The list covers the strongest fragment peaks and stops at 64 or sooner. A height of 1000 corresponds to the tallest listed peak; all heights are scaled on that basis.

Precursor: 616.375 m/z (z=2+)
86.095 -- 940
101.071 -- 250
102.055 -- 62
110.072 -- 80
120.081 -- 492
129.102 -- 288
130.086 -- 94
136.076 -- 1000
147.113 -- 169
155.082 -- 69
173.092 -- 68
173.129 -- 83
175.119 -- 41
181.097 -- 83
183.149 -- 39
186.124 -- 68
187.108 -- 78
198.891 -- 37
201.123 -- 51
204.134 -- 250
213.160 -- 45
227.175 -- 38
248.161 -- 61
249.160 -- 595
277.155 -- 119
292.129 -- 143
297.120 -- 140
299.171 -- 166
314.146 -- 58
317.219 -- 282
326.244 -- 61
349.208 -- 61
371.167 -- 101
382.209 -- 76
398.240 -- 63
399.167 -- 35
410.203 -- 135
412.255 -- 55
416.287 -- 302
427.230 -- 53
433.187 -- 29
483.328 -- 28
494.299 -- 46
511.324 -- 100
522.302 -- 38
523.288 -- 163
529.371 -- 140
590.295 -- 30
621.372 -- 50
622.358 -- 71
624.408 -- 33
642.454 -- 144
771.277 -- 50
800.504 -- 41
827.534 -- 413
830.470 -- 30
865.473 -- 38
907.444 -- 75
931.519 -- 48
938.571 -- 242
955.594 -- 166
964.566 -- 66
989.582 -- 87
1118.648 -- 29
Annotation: imm(L/I) 86.095; imm(Q) 101.071; y1-H2O 129.102; y1-NH3 130.086; imm(Y) 136.076; y1 147.113; y2-H2O 186.124; y2-NH3 187.108; y2 204.134; internal IV 213.160; internal LI 227.175; a2 249.160; b2 277.155; internal YQ 292.129; internal GQL 299.171; internal QGQ 314.146; y3 317.219; internal LIV 326.244; internal GQLI 412.255; y4 416.287; internal QGQL 427.230; y5 529.371; b5 590.295; y6 642.454; y8 827.534; y9-NH3 938.571; y9 955.594; y10 1118.648
Sequence: IYQGQLIVLGK [0.99]
Modified residues: none | Calculated monoisotopic mass: 1230.7336 Da | Intensity explained: 69% | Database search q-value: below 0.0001 | From protein: 5-demethoxyubiquinone hydroxylase, mitochondrial (G4VRU9) | Position in protein: 30-40 | Species: Schistosoma mansoni | Residues whose order the peaks leave open: G4-Q5

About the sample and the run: The analysed material came from Schistosoma mansoni. The peptides result from digestion with trypsin.